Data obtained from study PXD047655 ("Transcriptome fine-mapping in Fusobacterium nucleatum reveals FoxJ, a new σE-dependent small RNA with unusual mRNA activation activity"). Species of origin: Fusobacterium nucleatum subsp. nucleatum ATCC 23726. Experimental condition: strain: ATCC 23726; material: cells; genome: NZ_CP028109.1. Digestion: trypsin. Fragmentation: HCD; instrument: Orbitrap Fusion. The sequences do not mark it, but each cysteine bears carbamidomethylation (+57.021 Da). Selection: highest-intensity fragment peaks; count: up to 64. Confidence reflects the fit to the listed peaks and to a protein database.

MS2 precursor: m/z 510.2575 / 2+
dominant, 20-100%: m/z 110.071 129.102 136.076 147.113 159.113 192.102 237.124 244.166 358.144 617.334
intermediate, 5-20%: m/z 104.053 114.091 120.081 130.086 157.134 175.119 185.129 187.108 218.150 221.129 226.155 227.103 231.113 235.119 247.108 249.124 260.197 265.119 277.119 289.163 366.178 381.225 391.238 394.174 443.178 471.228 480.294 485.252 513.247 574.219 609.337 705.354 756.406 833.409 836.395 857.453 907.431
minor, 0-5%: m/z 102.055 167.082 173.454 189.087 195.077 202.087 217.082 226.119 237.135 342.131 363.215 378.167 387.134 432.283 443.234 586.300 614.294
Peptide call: SVTDPEMLK
Conf.: secure, 99%
Elemental formula: C43H74N10O16S | Theoretical neutral mass: 1018.5005 Da | Error: -0.0 ppm | Share of listed intensity explained: 36% | Organism: Fusobacterium nucleatum | Neutral mass: 1018.500 Da | Order not fixed by the main ion series: S1-V2, T3-D4, P5-E6
Peak identities: 147.113: y1, 260.197: y2, 391.238: y3, 617.334: y5, 833.409: y7, 187.108: b2, 129.102: y1-H2O, 130.086: y1-NH3, 159.113: a2, 342.131: int. DPE, 358.144: int. PEM, 443.178: int. TDPE, 471.228: int. PEML, 102.055: immonium E, 104.053: immonium M